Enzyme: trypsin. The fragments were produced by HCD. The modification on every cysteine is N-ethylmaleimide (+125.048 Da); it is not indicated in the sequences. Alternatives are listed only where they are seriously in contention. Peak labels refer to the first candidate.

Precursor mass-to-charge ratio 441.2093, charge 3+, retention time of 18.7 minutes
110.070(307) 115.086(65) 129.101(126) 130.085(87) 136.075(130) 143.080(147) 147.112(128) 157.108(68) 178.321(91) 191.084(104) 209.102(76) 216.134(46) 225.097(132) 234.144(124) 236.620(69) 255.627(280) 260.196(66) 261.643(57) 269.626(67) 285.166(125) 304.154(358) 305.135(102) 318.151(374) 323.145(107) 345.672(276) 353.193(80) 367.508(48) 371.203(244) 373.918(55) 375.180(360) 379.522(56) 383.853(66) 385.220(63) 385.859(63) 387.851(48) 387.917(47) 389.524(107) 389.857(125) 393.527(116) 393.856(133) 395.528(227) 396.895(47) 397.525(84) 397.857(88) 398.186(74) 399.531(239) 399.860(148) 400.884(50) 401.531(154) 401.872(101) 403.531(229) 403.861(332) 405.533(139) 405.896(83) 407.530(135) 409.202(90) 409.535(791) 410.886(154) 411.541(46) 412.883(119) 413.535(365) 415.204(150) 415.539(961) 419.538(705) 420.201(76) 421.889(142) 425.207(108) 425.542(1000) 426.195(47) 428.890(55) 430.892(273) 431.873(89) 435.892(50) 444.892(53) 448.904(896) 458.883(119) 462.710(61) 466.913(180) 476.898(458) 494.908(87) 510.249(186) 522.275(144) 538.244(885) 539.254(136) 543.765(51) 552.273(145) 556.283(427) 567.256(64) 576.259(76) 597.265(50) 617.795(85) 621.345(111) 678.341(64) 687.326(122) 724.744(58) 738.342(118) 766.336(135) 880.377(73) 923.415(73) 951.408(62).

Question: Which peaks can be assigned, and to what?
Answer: immonium H 110.070 | y1-H2O 129.101 | y1-NH3 130.085 | immonium Y 136.075 | y1 147.112 | a2 191.084 | y2-H2O 216.134 | y2 234.144 | b4++ 269.626 | b5++ 318.151 | NAH internal 323.145 | y3-H2O 353.193 | y3 371.203 | b3 375.180 | y4-NH3 425.207 | a4 510.249 | b4 538.244 | y5-NH3 539.254 | y9-NH3++ 543.765 | y9++ 552.273 | y5 556.283 | y10++ 617.795 | y6 687.326 | a6 738.342 | b6 766.336 | b7 880.377 | a8 923.415 | b8 951.408

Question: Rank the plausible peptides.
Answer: SMRYPMNAHSK
ID confidence: very high

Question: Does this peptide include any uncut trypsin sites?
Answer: The number of missed sites is 1: after R3.

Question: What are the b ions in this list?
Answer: b3, b4, b5, b6, b7 and b8.